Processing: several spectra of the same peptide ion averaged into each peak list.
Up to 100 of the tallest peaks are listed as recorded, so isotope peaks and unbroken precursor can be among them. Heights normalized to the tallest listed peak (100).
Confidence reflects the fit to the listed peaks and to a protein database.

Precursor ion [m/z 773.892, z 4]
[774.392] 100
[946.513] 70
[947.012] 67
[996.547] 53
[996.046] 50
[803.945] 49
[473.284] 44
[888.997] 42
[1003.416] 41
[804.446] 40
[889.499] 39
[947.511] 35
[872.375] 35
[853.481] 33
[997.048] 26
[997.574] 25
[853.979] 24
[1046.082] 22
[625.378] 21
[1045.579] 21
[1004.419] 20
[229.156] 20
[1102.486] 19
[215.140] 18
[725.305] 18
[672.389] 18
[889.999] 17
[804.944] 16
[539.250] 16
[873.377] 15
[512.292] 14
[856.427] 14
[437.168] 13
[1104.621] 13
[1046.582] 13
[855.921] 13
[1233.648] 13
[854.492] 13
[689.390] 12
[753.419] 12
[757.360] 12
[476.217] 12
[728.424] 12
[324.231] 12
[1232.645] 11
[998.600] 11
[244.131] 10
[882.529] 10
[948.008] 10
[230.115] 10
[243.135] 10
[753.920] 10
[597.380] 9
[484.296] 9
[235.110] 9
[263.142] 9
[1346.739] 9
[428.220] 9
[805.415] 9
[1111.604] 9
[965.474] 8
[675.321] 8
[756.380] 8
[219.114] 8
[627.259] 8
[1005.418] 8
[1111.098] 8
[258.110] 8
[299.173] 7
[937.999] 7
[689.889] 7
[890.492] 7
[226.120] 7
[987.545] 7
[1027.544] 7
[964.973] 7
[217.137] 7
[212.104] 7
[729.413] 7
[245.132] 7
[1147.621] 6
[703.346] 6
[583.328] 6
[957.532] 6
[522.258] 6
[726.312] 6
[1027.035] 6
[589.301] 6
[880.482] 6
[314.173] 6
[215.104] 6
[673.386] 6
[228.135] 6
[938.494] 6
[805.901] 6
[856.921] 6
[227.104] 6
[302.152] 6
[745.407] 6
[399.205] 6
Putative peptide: MHGLGNDFMVVDAVTQNVFFSPELIRR (confidence 0.90)
Modifications: none
Chemical formula: C138H214N38O39S2
Theoretical neutral mass: 3091.5372 Da
From protein: Diaminopimelate epimerase (dapF, P0A6K1)
Residues: 6-32
Order not shown by the fragments: M1-D7, N17-R27
Peak labels: 946.513 = y16 2+, 947.012 = y16 2+ isotope, 996.547 = y17 2+ isotope, 996.046 = y17 2+, 803.945 = y13 2+, 888.997 = y15 2+, 1003.416 = b9, 804.446 = y13 2+ isotope, 889.499 = y15 2+ isotope, 947.511 = y16 2+ 2nd isotope, 872.375 = b8, 853.481 = y14 2+, 997.048 = y17 2+ 2nd isotope, 853.979 = y14 2+ isotope, 1046.082 = y18 2+ isotope, 1045.579 = y18 2+, 1004.419 = b9 isotope, 1102.486 = b10, 215.140 = internal EL-CO, 725.305 = b7, 889.999 = y15 2+ 2nd isotope, 804.944 = y13 2+ 2nd isotope, 873.377 = b8 isotope, 1046.582 = y18 2+ 2nd isotope, 1233.648 = y21-NH3 2+, 854.492 = y14 2+ 2nd isotope, 689.390 = y11 2+, 753.419 = y12 2+, 948.008 = y16 2+ 3rd isotope, 230.115 = internal TQ, 243.135 = internal EL, 753.920 = y12 2+ isotope, 235.110 = internal FS, 1111.604 = y19 2+ isotope, 1005.418 = b9 2nd isotope, 1111.098 = y19 2+, 937.999 = y16-NH3 2+, 689.889 = y11 2+ isotope, 890.492 = y15 2+ 3rd isotope, 212.104 = internal TQ-H2O, 1147.621 = y9-NH3, 726.312 = b7 isotope, 880.482 = y15-NH3 2+, 314.173 = internal VVD, 215.104 = internal VD, 228.135 = internal GLG, 938.494 = y16-NH3 2+ isotope, 227.104 = internal PE

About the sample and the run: The specimen is from Escherichia coli. Fragmented by HCD.